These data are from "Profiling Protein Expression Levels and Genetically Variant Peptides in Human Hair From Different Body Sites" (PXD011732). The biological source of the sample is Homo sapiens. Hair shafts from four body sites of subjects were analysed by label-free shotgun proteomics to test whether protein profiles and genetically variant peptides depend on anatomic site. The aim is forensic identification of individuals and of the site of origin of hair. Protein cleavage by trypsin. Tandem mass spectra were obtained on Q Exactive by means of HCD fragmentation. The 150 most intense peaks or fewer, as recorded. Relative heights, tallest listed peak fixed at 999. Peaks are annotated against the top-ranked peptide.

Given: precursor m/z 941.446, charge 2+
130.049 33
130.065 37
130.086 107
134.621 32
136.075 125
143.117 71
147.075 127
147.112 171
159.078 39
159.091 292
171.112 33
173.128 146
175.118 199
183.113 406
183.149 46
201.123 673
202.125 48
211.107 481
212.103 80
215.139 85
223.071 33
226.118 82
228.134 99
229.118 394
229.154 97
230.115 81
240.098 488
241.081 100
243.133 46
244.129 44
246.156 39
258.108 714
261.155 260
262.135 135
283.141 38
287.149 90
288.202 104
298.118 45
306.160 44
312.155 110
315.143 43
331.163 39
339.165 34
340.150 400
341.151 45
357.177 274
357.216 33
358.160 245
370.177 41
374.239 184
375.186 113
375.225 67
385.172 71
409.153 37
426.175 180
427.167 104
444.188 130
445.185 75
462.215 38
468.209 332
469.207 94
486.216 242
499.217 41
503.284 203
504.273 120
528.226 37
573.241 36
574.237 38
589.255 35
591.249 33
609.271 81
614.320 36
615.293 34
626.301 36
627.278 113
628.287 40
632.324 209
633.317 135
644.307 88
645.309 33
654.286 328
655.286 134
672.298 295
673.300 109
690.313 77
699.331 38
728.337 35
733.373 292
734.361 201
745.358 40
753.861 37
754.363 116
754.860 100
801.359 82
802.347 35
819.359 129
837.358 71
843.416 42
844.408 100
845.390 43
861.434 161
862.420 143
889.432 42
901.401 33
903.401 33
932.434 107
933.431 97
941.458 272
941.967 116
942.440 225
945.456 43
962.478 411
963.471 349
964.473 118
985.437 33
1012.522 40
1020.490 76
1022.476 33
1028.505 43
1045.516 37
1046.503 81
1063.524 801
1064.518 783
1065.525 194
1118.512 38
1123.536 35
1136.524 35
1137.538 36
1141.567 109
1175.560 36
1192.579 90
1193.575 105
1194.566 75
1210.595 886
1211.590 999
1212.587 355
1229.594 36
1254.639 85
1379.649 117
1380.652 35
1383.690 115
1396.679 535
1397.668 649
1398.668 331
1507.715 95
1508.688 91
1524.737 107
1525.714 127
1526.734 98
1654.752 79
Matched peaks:
y1-NH3 130.09
y1 147.11
immonium W 159.09
a2 201.12
a2 isotope 202.13
b2-H2O 211.11
internal TQ-H2O 212.10
internal EL-CO 215.14
internal LN 228.13
b2 229.12
internal TQ 230.12
internal EQ-H2O 240.10
internal EL 243.13
y2-NH3 244.13
internal EQ 258.11
y2 261.16
internal QW-CO 287.15
internal QW 315.14
internal TTQ 331.16
internal VEQ-H2O 339.17
b3-H2O 340.15
b3-H2O isotope 341.15
internal VEQ 357.18
y3-NH3 357.22
b3 358.16
y3 374.24
internal EQW-H2O 426.18
internal EQW 444.19
internal QWF 462.22
b4-H2O 468.21
b4 486.22
y4 503.28
y5-H2O 614.32
y5-NH3 615.29
y5 632.32
a5 644.31
a5 isotope 645.31
b5-H2O 654.29
b5-H2O isotope 655.29
b5 672.30
b5 isotope 673.30
y6 733.37
y12-H2O 2+ 753.86
y12-NH3 2+ 754.36
y12-NH3 2+ isotope 754.86
b6-H2O 801.36
b6-NH3 802.35
b6 819.36
y7-H2O 843.42
y7-NH3 844.41
y7 861.43
p-H2O 2+ 932.43
y8-NH3 945.46
y8 962.48
y9-H2O 1045.52
y9-NH3 1046.50
y9 1063.52
y9 isotope 1064.52
y9 2nd isotope 1065.53
y10-H2O 1192.58
y10-NH3 1193.58
y10 1210.60
y10 isotope 1211.59
y10 2nd isotope 1212.59
y11-NH3 1379.65
y11-NH3 isotope 1380.65
y11 1396.68
y12-NH3 1507.72
y12 1524.74
Sequence: EVEQWFTTQTEELNK
Certainty: confident, 99%
Not ruled out: none in contention
Mods: none; Elemental formula: C83H124N20O30; Calculated monoisotopic mass: 1880.8792 Da; Matched intensity: 66%; Cleavages seen: 13 of 14; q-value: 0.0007; From protein: Keratin, type I cuticular Ha1 (KRT31, Q15323); Protein's organism: Homo sapiens